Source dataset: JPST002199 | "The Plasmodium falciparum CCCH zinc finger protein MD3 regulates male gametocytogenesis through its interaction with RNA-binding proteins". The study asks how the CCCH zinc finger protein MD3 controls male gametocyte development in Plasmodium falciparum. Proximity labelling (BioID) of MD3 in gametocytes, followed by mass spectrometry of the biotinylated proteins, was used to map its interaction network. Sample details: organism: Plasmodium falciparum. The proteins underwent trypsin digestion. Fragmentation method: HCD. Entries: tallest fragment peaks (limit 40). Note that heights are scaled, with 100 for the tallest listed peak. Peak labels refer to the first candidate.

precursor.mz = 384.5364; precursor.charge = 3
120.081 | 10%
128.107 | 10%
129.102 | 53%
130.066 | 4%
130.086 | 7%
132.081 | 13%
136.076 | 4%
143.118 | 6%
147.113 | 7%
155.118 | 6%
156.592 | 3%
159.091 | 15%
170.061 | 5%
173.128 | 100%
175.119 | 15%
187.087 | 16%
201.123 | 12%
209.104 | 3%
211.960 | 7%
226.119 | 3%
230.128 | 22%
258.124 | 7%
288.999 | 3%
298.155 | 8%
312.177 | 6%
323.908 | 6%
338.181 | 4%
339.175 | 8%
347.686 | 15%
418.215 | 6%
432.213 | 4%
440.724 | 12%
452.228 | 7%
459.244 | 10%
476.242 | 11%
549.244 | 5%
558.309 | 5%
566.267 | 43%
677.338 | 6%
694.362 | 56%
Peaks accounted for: 175.119 (y1 +R), 338.181 (y2 +Y), 452.228 (y3 +N), 566.267 (y4 +N), 694.362 (y5 +K), 347.686 (y5++), 440.724 (y6++ +W), 476.242 (y7++ +A), 201.123 (b2 +TV), 549.244 (y4-NH3), 677.338 (y5-NH3), 339.175 (y5-NH3++), 432.213 (y6-NH3++), 173.128 (a2), 230.128 (internal-AW-CO), 258.124 (internal-AW), 136.076 (immonium Y), 159.091 (immonium W)
First choice: TVAWKNNYR
Reliability: 99%
Could also be: none
Theoretical neutral mass: 1150.5883 Da
Precursor mass error: -0.8 ppm
Bond coverage: 7 of 8
Precursor neutral mass: 1150.587 Da
Residues whose order the peaks leave open: T1-V2